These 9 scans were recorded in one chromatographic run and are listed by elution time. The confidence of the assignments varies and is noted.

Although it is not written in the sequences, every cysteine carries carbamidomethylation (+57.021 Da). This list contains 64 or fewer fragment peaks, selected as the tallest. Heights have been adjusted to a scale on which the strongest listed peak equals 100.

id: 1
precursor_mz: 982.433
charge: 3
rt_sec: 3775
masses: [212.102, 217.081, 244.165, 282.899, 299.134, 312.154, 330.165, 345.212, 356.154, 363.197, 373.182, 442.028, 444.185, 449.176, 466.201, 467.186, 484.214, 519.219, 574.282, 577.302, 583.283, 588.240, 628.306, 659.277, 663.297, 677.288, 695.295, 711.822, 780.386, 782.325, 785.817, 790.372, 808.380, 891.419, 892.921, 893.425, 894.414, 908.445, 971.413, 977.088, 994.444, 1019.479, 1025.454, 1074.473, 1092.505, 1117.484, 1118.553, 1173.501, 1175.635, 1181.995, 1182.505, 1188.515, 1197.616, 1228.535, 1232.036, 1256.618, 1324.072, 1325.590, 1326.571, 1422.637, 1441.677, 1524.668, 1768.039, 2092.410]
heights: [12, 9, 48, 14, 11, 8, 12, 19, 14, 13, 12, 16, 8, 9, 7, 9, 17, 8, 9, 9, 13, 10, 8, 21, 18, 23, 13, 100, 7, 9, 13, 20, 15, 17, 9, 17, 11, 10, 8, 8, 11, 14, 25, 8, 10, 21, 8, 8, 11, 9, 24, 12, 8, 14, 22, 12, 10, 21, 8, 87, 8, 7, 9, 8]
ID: SPNGQVESCSDSAGQWHVQGETCVTPK (0.99)
Modified residues: only the fixed ones | Order not fixed by the main ion series: S1-N3, S8-D11, S12-Q15, G20-V24, P26-K27
Ion assignments:
244.17  y2+
345.21  y3+
891.42  y8+
1019.48  y9+
1118.55  y10+
628.31  y11++
1441.68  y12+
892.92  y16++
1117.48  y20++
1182.00  y21++
1324.07  y24++
299.13  b3+
356.15  b4+
484.21  b5+
583.28  b6+
1173.50  y21-NH3++
466.20  b5-H2O+
467.19  b5-NH3+
695.30  b7-NH3+
782.33  b8-NH3+
893.43  y16++ M+1
1182.51  y21++ M+1

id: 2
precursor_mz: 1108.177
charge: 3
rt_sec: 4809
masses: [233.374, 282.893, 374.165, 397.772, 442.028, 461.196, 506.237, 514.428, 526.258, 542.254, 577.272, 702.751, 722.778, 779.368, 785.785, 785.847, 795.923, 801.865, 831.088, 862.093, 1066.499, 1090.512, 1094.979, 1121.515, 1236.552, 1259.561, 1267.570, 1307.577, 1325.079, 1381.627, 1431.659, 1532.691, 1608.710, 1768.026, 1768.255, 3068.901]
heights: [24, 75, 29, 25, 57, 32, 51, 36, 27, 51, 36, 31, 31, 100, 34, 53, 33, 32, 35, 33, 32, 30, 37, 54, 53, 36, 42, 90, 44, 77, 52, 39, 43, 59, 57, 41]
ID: TSANSVLDSGATSAHSGAVDSVADDNITTAACQK via the M+1 peak (0.90)
Modified residues: only the fixed ones | Order not fixed by the main ion series: T1-N4, S9-V19, D20-V22, D25-I27, A31-K34
Ion assignments:
506.24  y4+
577.27  y5+
779.37  y7+
1121.52  y10+
1236.55  y11+
1307.58  y12+
1608.71  y15+
1267.57  y26++
1325.08  y27++
1381.63  y28++
374.17  b4+
461.20  b5+
542.25  b6-H2O+

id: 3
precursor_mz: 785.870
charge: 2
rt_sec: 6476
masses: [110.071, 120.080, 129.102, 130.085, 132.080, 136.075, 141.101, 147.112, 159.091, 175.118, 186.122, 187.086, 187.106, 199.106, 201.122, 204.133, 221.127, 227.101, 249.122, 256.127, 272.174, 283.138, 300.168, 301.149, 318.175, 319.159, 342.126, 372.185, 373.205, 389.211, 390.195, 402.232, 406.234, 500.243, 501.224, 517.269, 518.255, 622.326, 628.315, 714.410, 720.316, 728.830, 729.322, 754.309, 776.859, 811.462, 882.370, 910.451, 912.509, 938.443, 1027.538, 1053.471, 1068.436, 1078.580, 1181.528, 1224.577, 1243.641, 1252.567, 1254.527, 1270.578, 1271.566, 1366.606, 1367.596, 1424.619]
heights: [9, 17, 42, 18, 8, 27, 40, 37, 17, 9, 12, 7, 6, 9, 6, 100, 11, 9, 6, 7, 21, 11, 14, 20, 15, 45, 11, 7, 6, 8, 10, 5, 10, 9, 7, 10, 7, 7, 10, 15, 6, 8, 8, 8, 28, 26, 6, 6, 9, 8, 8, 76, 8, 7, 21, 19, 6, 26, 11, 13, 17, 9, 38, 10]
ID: LWGDRYFDQAN[Deamidated]GK (0.99)
Modified residues: deamidation on N11 | Order not fixed by the main ion series: G3-R5, Y6-F7
Ion assignments:
147.11  y1+
204.13  y2+
319.16  y3+
390.20  y4+
518.26  y5+
1271.57  y11+
729.32  y12++
300.17  b2+
628.32  b5+
938.44  b7+
1053.47  b8+
1181.53  b9+
1252.57  b10+
1367.60  b11+
1424.62  b12+
129.10  y1-H2O+
130.09  y1-NH3+
186.12  y2-H2O+
187.11  y2-NH3+
301.15  y3-H2O+
372.19  y4-H2O+
501.22  y5-NH3+
1254.53  y11-NH3+
720.32  y12-H2O++
272.17  a2+
910.45  a7+
1224.58  a10+
776.86  precursor-H2O++
120.08  immonium F
136.08  immonium Y
159.09  immonium W

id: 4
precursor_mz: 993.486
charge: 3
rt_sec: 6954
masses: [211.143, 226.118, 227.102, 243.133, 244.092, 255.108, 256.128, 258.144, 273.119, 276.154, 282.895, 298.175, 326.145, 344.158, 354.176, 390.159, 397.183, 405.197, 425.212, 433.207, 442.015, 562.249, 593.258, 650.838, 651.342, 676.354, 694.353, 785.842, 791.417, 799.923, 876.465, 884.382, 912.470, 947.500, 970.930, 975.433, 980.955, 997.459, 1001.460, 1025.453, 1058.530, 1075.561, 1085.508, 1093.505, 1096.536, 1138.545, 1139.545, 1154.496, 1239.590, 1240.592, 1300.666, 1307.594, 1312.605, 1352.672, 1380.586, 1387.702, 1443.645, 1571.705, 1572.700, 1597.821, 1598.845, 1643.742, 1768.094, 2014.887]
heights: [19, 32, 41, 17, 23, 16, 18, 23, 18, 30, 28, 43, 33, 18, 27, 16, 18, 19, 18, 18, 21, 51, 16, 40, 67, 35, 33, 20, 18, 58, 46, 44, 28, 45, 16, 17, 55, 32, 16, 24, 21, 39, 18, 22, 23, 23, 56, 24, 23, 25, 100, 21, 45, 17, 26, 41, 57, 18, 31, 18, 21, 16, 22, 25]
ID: YSVNEPTYAEPEPLSPQQASLSAIEEK via the M+1 peak (0.90)
Modified residues: none | Order not fixed by the main ion series: Y1-E5, P6-A9, P11-E12, P13-L14, P16-Q17, S20-L21, S22-I24, E26-K27
Ion assignments:
276.15  y2+
405.20  y3+
676.35  y6+
876.47  y8+
947.50  y9+
1075.56  y10+
1300.67  y12+
650.84  y12++
1387.70  y13+
694.35  y13++
912.47  y17++
593.26  b5+
1025.45  b9+
1154.50  b10+
1380.59  b12+
258.14  y2-H2O+
1058.53  y10-NH3+
997.46  a9+
298.18  internal-PLS
354.18  internal-PQQ
425.21  internal-PQQA
433.21  internal-PTYA
562.25  internal-PTYAE
651.34  internal-PLSPQQ

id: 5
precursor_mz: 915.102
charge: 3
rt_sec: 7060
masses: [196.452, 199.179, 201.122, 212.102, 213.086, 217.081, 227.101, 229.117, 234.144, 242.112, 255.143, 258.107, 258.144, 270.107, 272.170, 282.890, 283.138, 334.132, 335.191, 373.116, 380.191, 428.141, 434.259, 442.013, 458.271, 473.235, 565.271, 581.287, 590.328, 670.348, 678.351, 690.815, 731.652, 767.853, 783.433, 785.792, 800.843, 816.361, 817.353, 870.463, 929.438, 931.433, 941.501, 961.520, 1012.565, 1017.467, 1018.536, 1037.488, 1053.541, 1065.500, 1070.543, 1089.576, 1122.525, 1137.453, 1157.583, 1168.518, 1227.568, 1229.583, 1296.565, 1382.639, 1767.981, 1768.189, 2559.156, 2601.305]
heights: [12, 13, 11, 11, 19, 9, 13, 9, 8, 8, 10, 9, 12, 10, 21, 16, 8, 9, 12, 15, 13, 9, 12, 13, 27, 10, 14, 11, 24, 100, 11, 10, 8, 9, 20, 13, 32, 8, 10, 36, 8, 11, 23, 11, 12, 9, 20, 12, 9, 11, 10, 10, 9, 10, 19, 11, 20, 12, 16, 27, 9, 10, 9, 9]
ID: GGPGPQALEETMQTSTSEASLPDSVPR via the M+1 peak (0.99)
Modified residues: none | Order not fixed by the main ion series: G1-P3, G4-A7, E9-T11, Q13-T16, P22-D23, S24-V25, P26-R27
Ion assignments:
272.17  y2+
458.27  y4+
670.35  y6+
783.43  y7+
870.46  y8+
941.50  y9+
1070.54  y10+
1157.58  y11+
212.10  b3+
565.27  b7+
678.35  b8+
1037.49  b11+
1168.52  b12+
255.14  y2-NH3+
283.14  internal-GPQ
380.19  internal-PGPQ

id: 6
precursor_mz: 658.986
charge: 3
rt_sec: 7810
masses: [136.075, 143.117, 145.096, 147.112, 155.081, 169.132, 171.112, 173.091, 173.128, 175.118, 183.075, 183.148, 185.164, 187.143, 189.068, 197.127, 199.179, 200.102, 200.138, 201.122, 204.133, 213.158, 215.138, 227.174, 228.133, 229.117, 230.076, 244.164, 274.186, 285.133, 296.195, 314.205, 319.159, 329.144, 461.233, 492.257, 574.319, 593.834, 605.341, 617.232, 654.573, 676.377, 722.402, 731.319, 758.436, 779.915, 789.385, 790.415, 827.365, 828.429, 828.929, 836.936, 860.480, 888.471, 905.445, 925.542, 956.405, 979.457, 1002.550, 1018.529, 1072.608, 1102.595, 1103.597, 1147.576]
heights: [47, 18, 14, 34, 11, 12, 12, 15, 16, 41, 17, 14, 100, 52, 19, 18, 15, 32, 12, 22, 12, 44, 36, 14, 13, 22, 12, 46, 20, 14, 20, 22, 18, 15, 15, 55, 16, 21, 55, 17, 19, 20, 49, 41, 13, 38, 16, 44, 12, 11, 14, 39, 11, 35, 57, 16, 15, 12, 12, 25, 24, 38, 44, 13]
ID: AQEACGPLEIDNALSMVR via the M+1 peak (0.99)
Modified residues: only the fixed ones | Order not fixed by the main ion series: A1-Q2, A4-G6, P7-L8, S15-M16
Ion assignments:
175.12  y1+
274.19  y2+
492.26  y4+
605.34  y5+
676.38  y6+
790.42  y7+
905.45  y8+
1018.53  y9+
1147.58  y10+
200.10  b2+
329.14  b3+
617.23  b6+
827.37  b8+
956.41  b9+
183.08  b2-NH3+

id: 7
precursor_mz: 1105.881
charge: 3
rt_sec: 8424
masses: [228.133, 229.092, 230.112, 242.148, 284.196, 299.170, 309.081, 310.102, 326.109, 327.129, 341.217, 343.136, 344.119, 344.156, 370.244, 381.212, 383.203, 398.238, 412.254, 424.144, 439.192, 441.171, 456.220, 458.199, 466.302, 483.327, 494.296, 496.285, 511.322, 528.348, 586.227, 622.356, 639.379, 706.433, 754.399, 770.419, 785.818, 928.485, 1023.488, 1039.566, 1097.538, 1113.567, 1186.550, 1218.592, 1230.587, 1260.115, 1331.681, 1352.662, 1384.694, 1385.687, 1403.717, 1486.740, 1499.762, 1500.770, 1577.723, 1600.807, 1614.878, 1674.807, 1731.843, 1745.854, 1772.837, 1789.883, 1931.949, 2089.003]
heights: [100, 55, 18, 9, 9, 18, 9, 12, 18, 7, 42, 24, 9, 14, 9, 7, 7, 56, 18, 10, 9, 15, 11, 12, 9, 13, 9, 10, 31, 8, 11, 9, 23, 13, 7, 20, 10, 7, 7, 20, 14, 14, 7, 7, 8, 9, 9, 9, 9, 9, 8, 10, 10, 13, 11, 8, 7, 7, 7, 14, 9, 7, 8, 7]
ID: NIIGLQMGTNAGASQAGMTGYGRPR[Deamidated]QIINNNP (0.30) / NIIGLQMGTNAGASQAGMTGYGR[Deamidated]PRQIINNNP (0.05)
Ion assignments, assuming the first:
230.11  y2+
344.16  y3+
458.20  y4+
1499.76  y13+
1600.81  y14+
1731.84  y15+
228.13  b2+
341.22  b3+
398.24  b4+
511.32  b5+
639.38  b6+
770.42  b7+
928.49  b9+
1113.57  b11+
1486.74  b29++
327.13  y3-NH3+
441.17  y4-NH3+
381.21  b4-NH3+
494.30  b5-NH3+
622.36  b6-NH3+
370.24  a4+
483.33  a5+
229.09  internal-NN
242.15  internal-LQ
284.20  internal-IIG
299.17  internal-GLQ
343.14  internal-NNN
383.20  internal-PR[Deamidated]Q
412.25  internal-IGLQ
456.22  internal-INNN
496.29  internal-PR[Deamidated]QI
1500.77  y13+ M+1

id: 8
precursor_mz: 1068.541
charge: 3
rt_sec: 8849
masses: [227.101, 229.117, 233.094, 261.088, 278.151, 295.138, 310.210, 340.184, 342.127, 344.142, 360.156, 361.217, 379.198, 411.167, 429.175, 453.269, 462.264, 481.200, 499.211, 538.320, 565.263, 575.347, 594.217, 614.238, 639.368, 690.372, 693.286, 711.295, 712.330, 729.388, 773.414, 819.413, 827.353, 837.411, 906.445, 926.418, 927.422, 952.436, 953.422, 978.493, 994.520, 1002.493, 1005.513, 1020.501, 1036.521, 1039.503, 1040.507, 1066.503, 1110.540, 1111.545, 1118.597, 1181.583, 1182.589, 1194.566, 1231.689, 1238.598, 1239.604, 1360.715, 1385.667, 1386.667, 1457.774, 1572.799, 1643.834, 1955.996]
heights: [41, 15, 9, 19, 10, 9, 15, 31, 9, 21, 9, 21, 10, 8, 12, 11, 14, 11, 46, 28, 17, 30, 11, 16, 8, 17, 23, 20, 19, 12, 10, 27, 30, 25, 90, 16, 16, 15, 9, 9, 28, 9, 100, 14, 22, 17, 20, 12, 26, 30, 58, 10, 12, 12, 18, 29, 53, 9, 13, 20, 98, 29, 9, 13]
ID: EMVSYTPVILDPNTAN[Deamidated]PELIVSEDLTSVR (0.90)
Modified residues: deamidation on N16 | Order not fixed by the main ion series: E1-M2, S4-T6, P7-I9, L10-D11, P12-T14, S27-R29
Ion assignments:
361.22  y3+
462.26  y4+
575.35  y5+
690.37  y6+
819.41  y7+
906.45  y8+
1005.51  y9+
1118.60  y10+
1231.69  y11+
1360.72  y12+
1457.77  y13+
729.39  y13++
1572.80  y14+
1643.83  y15+
978.49  y18++
261.09  b2+
360.16  b3+
711.30  b6+
1020.50  b9+
429.18  b4-H2O+
693.29  b6-H2O+
1002.49  b9-H2O+
233.09  a2+
227.10  internal-PE
229.12  internal-LD
310.21  internal-PVI
340.18  internal-PEL
342.13  internal-N[Deamidated]PE
453.27  internal-PELI
499.21  internal-PNTAN[Deamidated]
538.32  internal-PVILD
639.37  internal-PELIVS

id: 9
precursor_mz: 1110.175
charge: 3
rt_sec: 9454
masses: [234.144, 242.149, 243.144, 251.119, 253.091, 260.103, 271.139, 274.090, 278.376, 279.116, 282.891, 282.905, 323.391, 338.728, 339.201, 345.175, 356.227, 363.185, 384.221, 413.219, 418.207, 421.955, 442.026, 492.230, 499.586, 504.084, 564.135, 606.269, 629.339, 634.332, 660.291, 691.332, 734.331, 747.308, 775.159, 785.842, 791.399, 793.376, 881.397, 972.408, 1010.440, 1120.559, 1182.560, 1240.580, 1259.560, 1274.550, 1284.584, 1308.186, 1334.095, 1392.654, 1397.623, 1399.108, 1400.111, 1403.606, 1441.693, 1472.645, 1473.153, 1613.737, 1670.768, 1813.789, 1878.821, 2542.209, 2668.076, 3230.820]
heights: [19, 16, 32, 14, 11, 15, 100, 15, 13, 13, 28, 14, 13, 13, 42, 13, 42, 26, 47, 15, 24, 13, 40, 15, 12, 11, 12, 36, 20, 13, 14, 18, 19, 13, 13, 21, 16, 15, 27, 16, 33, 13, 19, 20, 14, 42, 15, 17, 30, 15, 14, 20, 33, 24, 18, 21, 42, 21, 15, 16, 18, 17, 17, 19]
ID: GAAAIFMMQLDDHLGGSPIQ[Deamidated]YTEFQNEESK (0.85)
Modified residues: deamidation on Q20 | Order not fixed by the main ion series: G1-A4, F6-M7, Q9-S17, P18-I19, Y21-T22, S29-K30
Ion assignments:
234.14  y2+
363.19  y3+
492.23  y4+
606.27  y5+
734.33  y6+
881.40  y7+
1010.44  y8+
1274.55  y10+
1403.61  y11+
1613.74  y13+
1334.10  y23++
1473.15  y25++
271.14  b4+
384.22  b5+
793.38  b8+
345.18  y3-H2O+
1259.56  y22-H2O++
243.14  a4+
356.23  a5+

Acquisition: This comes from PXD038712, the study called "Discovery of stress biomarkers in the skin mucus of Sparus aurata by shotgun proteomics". The origin of the sample is Sparus aurata. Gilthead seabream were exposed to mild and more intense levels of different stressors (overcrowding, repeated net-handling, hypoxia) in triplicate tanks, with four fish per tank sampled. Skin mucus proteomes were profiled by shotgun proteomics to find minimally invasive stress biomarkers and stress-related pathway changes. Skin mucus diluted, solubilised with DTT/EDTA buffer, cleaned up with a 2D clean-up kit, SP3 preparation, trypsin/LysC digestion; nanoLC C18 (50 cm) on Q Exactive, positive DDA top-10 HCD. Recorded for this sample: material: skin mucus; treatment: hypoxia. The protein sample was treated with trypsin for digestion. The measurements were made on Q Exactive.